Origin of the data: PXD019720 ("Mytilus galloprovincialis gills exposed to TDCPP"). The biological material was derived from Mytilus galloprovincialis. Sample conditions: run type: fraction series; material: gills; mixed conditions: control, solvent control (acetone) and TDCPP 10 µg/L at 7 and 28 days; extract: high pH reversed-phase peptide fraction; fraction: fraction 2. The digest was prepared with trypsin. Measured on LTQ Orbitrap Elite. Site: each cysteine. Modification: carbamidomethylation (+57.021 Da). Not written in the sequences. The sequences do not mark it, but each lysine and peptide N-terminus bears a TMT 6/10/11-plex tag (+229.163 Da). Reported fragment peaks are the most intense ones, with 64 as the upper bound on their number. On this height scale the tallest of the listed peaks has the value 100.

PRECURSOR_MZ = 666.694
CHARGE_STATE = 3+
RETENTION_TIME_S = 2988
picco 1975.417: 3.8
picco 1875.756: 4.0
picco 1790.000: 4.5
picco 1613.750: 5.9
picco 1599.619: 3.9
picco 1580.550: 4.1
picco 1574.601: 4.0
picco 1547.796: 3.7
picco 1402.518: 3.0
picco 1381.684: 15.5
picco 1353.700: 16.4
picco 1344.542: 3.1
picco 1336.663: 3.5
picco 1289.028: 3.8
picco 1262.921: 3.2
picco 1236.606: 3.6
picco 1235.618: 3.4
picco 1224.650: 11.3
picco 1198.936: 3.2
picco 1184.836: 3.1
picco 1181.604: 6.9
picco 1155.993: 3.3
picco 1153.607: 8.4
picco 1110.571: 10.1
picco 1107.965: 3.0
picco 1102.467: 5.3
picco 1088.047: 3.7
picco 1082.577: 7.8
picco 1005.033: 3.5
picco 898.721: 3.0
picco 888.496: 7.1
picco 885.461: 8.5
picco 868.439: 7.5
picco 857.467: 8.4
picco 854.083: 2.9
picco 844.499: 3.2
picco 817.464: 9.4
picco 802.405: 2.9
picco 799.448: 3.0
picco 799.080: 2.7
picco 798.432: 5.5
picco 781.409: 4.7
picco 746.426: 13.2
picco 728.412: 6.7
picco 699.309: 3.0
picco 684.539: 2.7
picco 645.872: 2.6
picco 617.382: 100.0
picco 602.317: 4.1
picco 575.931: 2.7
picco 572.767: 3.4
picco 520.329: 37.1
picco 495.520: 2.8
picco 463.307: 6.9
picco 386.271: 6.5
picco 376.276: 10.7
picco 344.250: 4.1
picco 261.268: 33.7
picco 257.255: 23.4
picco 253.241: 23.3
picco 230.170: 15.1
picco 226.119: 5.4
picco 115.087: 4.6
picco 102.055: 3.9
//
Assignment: RPGEESPQAAEPGSK
Estimated confidence: 0.99
Next best: nothing close
Elemental formula: C79[13C]8H142N22[15N]2O29; Calculated monoisotopic mass: 1997.0584 Da; Intensity explained: 60%; Cleavages seen: 10 of 14; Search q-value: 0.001
Ions assigned:
- 102.055: imm(E)
- 226.119: int. PQ
- 230.170: tag ion
- 376.276: y(1)
- 386.271: b(1)
- 463.307: y(2)
- 520.329: y(3)
- 617.382: y(4)
- 728.412: y(5)-H2O
- 746.426: y(5)
- 781.409: b(5)-NH3
- 798.432: b(5)
- 799.448: y(6)-H2O
- 817.464: y(6)
- 857.467: a(6)
- 868.439: b(6)-NH3
- 885.461: b(6)
- 888.496: y(7)
- 1082.577: a(8)
- 1110.571: b(8)
- 1153.607: a(9)
- 1181.604: b(9)
- 1235.618: b(10)-NH3
- 1353.700: a(11)
- 1381.684: b(11)